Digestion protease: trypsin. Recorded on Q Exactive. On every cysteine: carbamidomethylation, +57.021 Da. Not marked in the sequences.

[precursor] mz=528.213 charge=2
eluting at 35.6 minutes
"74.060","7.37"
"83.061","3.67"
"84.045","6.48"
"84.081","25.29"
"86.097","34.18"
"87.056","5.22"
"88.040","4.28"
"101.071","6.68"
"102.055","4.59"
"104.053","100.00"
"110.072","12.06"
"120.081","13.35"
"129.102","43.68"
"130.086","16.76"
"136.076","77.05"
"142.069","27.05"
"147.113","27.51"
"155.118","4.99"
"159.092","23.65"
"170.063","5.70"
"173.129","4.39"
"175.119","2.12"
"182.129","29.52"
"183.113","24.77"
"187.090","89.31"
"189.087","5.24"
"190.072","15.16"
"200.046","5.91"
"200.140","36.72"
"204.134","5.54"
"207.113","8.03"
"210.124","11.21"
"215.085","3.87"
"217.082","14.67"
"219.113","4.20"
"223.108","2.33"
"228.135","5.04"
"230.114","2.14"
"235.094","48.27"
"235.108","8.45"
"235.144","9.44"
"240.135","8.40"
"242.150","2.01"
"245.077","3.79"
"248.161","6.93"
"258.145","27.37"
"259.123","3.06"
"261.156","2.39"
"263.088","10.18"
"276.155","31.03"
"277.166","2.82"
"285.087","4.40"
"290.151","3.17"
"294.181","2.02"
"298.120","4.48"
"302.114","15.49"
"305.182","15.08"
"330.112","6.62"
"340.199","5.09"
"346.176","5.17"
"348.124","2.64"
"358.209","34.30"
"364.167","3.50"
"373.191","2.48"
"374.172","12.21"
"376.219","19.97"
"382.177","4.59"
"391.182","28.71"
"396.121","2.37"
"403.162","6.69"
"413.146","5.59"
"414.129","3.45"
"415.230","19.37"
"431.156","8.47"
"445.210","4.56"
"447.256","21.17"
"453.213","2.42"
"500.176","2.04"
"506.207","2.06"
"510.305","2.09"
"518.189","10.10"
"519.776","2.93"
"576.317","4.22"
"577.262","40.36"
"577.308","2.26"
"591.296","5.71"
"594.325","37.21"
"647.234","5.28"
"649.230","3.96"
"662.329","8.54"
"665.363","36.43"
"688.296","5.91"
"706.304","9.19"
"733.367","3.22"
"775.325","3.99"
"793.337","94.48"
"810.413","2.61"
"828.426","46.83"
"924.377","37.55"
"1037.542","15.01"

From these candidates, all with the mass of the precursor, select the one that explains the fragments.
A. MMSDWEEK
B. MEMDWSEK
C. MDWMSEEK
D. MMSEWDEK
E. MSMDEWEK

D

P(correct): 99%
Fragment matches: 84.045 is immonium E-H2O, 84.081 is immonium K-NH3, 88.040 is immonium D, 102.055 is immonium E, 104.053 is immonium M, 129.102 is y1-H2O, 130.086 is y1-NH3, 147.113 is y1, 159.092 is immonium W, 235.094 is a2, 245.077 is b2-H2O, 258.145 is y2-H2O, 263.088 is b2, 276.155 is y2, 330.112 is internal MSE-H2O, 348.124 is internal MSE, 391.182 is y3, 403.162 is internal SEW, 413.146 is internal EWD-H2O, 431.156 is internal EWD, 518.189 is internal SEWD, 577.262 is y4, 647.234 is b5-H2O, 688.296 is y5-H2O, 706.304 is y5, 775.325 is y6-H2O, 793.337 is y6, 924.377 is y7